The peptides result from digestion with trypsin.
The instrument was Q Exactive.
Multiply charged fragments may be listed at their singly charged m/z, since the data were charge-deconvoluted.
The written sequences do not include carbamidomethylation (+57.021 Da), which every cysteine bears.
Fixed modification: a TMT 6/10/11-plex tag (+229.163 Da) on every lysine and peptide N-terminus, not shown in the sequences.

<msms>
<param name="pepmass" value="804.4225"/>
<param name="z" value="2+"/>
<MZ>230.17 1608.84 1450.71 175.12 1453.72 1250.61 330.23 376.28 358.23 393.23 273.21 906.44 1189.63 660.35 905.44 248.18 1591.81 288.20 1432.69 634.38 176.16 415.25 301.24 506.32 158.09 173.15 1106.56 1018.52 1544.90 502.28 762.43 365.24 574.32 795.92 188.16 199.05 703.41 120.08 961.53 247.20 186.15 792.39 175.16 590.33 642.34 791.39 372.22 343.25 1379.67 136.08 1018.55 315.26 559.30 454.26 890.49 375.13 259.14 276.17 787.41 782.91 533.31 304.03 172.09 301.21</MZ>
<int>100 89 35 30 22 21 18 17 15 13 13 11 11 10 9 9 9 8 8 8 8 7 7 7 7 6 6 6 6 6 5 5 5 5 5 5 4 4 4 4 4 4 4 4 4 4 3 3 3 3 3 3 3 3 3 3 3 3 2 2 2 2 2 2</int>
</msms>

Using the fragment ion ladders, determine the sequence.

The precursor, m/z 804.4225 with charge state 2+, has neutral mass 1606.830 Da.

y ions read from the C-terminal end; the starting point is water plus a proton (19.018):
y1 175.12: +156.10 = R
y2 276.17: +101.05 = T
y ion 533.31: +257.14 = a gap that could be R + T
y ion 590.33: +57.02 = G
y ion 703.41: +113.08 = L/I
y ion 1106.56: +403.15 = residues not identified by this step
y ion 1250.61: +144.05 = a gap that could be G + S
From the last y ion to the whole peptide (MH+): 357.23 = Q with the terminal +229.16

Series: b; read from: N-terminus; start: a proton (1.007):
b1 358.23: +357.22 = Q with the terminal +229.16
b2 415.25: +57.02 = G
b3 502.28: +87.03 = S
b4 559.30: +57.02 = G
b5 660.35: +101.05 = T
b6 791.39: +131.04 = M
b7 905.44: +114.05 = N
b8 1018.52: +113.08 = L/I

Putting the steps together: QGSGTMNLG<257.14>TR. This is not a full sequence. Mass does not tell L from I, so L stands for either.

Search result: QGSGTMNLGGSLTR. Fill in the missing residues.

Gap 257.14 -> GSL (257.138)
Peptide mass: 1606.830 Da (calculated).

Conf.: 0.99
Fragment ions:
- y1+, 175.12
- y2+, 276.17
- y5+, 533.31
- y6+, 590.33
- y7+, 703.41
- y11+, 1106.56
- y13+, 1250.61
- b1+, 358.23
- b2+, 415.25
- b3+, 502.28
- b4+, 559.30
- b5+, 660.35
- b6+, 791.39
- b7+, 905.44
- b8+, 1018.52
- y1-NH3+, 158.09
- y2-NH3+, 259.14
- y3-NH3+, 372.22
- b5-H2O+, 642.34
- a1+, 330.23
- intact tag, 230.17